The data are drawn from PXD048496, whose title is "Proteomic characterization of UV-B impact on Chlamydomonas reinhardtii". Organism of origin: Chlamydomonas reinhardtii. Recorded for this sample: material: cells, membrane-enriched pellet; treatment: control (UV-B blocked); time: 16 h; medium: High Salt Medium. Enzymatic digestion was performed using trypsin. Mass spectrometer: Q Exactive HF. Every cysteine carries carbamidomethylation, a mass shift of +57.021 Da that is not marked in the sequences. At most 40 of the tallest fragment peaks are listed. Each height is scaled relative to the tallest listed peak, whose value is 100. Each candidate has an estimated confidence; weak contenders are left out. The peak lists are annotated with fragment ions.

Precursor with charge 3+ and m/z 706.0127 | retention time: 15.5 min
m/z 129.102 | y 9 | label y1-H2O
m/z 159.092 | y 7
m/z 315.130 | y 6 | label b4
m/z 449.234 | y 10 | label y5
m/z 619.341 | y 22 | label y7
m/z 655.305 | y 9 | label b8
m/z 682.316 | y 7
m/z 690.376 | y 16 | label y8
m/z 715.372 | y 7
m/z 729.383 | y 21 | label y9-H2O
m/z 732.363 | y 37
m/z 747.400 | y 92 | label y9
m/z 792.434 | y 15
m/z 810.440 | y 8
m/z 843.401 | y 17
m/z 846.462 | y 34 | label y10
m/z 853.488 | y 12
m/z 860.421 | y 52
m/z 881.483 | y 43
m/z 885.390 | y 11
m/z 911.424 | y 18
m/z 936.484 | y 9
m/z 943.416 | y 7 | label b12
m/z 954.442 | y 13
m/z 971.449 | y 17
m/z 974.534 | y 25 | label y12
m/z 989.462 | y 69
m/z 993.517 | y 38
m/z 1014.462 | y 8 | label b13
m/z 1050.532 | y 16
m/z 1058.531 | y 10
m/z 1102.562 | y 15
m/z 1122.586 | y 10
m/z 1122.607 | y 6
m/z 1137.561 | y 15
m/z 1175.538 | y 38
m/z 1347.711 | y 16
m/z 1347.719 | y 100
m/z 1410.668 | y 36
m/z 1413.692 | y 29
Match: ADGAPTAASGSGAGAGAVGAGLSGGTK
Match confidence: probable, 90%
PTMs: none | Precursor mass error: -1.4 ppm | Bonds covered: 10 of 26 | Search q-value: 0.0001 | From protein: Ubiquitin thioesterase OTU (CHLRE_06g274700v5, A0A2K3DNK4) | Organism: Chlamydomonas reinhardtii